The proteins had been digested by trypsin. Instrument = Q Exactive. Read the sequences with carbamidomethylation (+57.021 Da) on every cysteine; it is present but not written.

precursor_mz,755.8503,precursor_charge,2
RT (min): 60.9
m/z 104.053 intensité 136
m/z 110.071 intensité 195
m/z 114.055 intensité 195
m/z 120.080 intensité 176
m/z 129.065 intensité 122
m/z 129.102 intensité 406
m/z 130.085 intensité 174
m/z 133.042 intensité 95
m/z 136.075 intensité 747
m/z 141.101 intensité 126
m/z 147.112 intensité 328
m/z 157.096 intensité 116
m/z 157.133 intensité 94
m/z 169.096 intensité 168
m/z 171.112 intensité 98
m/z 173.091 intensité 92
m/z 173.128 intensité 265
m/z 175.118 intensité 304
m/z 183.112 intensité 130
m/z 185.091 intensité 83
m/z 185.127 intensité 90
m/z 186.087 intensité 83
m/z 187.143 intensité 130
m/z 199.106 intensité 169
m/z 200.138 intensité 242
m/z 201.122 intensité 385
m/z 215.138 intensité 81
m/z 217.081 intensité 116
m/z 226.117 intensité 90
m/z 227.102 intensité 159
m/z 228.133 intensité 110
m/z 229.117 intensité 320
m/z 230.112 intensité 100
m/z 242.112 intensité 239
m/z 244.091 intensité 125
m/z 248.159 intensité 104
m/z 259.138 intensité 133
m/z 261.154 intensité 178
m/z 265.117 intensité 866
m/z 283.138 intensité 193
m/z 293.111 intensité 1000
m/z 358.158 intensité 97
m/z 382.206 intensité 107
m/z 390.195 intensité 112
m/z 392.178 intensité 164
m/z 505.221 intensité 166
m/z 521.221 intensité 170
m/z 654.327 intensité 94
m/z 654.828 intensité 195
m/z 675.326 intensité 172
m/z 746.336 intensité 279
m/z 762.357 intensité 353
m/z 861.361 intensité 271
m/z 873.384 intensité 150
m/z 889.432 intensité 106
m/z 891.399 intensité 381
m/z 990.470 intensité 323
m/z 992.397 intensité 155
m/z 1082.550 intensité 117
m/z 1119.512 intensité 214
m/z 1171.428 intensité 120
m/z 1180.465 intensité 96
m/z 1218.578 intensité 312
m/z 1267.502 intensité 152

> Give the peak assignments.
[(147.11, "y1"), (261.15, "y2"), (390.20, "y3"), (505.22, "y4"), (675.33, "y6"), (762.36, "y7"), (891.40, "y8"), (990.47, "y9"), (1119.51, "y10"), (1218.58, "y11"), (293.11, "b2"), (392.18, "b3"), (521.22, "b4"), (129.10, "y1-H2O"), (130.09, "y1-NH3"), (873.38, "y8-H2O"), (265.12, "a2"), (171.11, "int(GL)"), (201.12, "int(EV-CO)"), (217.08, "int(ES)"), (229.12, "int(EV)"), (244.09, "int(EN)"), (358.16, "int(EVE)"), (136.08, "imm(Y)")]

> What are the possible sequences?
YEVEVESGLDENK [confident, 99%]

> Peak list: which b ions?
b2, b3 and b4.

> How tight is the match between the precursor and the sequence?
The expected m/z is 755.8490, making the error +1.7 ppm.

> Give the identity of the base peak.
The annotation at m/z 293.111 is b2, which stands for the first 2 residues (YE), charge 1+.